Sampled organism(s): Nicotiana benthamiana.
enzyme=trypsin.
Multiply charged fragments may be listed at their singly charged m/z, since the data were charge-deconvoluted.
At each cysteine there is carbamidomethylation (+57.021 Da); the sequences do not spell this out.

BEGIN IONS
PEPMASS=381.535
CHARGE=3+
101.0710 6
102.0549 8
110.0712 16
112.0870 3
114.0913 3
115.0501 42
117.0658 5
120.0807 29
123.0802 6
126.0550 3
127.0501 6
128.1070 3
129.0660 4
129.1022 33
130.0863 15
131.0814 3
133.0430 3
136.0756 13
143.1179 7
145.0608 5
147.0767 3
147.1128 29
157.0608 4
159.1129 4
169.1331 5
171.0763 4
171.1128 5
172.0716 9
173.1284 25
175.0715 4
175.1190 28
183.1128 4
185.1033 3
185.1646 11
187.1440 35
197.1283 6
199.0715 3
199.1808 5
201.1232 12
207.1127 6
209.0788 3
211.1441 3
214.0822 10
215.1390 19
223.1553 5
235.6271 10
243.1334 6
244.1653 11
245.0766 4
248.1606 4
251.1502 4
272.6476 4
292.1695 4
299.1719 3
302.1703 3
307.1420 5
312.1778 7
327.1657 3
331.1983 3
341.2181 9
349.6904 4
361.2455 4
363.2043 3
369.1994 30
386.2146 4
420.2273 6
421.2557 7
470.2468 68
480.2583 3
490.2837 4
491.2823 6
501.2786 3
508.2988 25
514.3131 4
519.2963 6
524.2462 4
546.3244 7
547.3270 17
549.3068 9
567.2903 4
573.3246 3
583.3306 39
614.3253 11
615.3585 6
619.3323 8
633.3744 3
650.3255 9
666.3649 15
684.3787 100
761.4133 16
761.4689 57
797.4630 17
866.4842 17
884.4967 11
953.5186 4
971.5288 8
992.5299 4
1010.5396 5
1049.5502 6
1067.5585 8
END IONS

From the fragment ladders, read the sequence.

With m/z 381.535 and charge 3+, the precursor has a neutral mass of 1141.583 Da.

y series, read from the C-terminus, starting from water plus a proton (19.018):
y1 175.1190: +156.1012 = R
y2 312.1778: +137.0588 = H
y3 369.1994: +57.0216 = G
y4 470.2468: +101.0474 = T
y5 583.3306: +113.0838 = L/I
y6 684.3787: +101.0481 = T
y7 797.4630: +113.0843 = L/I
y8 884.4967: +87.0337 = S
y9 971.5288: +87.0321 = S
From the last y ion to the intact peptide (MH+): 171.06 = a gap that fits G + N (order open)

From a start of one proton (1.007), the b ions read from the N-terminal end:
b? 115.0501: +114.0428 = possibly N, or G + G
b? 172.0716: +57.0215 = G

These steps get as far as {114.0428}GSSLTLTGHR, leaving the gaps open. I and L are not distinguished.

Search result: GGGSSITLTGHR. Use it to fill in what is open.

114.0428 Da is GG, whose residues add up to 114.043.
The whole peptide comes to 1141.584 Da, against 1141.583 measured.

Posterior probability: 99%
Labelled peaks:
ion	m/z
immonium H	110.0712
immonium R-NH3	112.0870
b2	115.0501
b3	172.0716
y1	175.1190
y3++	185.1033
y4++	235.6271
y5++	292.1695
SIT internal	302.1703
y2	312.1778
y3	369.1994
y4	470.2468
y5	583.3306
y6-H2O	666.3649
y6	684.3787
y7	797.4630
y8-H2O	866.4842
y8	884.4967
y9-H2O	953.5186
y9	971.5288
y10-H2O	1010.5396
y11-H2O	1067.5585